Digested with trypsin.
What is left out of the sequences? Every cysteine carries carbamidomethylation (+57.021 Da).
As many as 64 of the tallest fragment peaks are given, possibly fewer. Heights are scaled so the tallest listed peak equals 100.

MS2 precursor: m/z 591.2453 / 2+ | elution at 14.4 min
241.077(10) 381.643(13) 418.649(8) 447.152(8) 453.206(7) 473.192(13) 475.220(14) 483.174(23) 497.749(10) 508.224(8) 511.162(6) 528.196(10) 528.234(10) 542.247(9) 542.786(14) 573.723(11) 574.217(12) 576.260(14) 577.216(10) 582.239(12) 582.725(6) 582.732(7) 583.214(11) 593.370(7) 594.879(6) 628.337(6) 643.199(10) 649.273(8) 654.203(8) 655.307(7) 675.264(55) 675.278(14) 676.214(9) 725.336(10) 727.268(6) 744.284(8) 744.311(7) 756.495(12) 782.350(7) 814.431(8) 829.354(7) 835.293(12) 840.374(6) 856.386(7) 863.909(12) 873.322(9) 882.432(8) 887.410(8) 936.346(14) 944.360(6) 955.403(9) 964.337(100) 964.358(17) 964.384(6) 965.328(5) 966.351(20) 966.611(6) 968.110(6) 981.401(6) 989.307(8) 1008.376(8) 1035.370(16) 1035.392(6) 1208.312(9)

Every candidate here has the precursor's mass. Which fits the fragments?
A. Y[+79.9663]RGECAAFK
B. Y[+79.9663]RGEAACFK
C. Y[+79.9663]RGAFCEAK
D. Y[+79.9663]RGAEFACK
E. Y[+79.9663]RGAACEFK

C fits best.

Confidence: 0.99
Peaks accounted for: y6 = 725.336, y7 = 782.350, b4 = 528.196, b5 = 675.264, b6 = 835.293, b7 = 964.337, b8 = 1035.370, a7 = 936.346, prec-H2O++ = 582.239, prec-NH3++ = 582.732